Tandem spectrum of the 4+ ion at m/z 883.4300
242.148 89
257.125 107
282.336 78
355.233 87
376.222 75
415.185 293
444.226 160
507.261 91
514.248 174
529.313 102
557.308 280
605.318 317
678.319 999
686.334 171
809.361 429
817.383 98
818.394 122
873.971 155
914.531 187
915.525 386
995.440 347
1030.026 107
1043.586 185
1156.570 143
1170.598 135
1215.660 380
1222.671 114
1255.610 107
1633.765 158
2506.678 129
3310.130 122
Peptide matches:
- VIC(cam)AILENNQTEEGINVPTAIQQWMPENYR | 60%
Measured neutral mass: 3529.691 Da
Identified fragments:
242.148 89 ?
257.125 107 ?
282.336 78 ?
355.233 87 ?
376.222 75 ?
415.185 293 ?
444.226 160 b4
507.261 91 ?
514.248 174 ?
529.313 102 a5
557.308 280 b5
605.318 317 ?
678.319 999 y5
686.334 171 ?
809.361 429 y6
817.383 98 y13++
818.394 122 ?
873.971 155 ?
914.531 187 ?
915.525 386 ?
995.440 347 y7
1030.026 107 ?
1043.586 185 ?
1156.570 143 ?
1170.598 135 ?
1215.660 380 ?
1222.671 114 ?
1255.610 107 ?
1633.765 158 y13
2506.678 129 ?
3310.130 122 ?

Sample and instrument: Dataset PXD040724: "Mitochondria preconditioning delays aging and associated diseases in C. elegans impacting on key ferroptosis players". Origin (species): Caenorhabditis elegans. Experimental condition: material: whole worms; extract: tryptic digest of worm lysate. The digestion used trypsin. For these measurements the instrument was Q Exactive.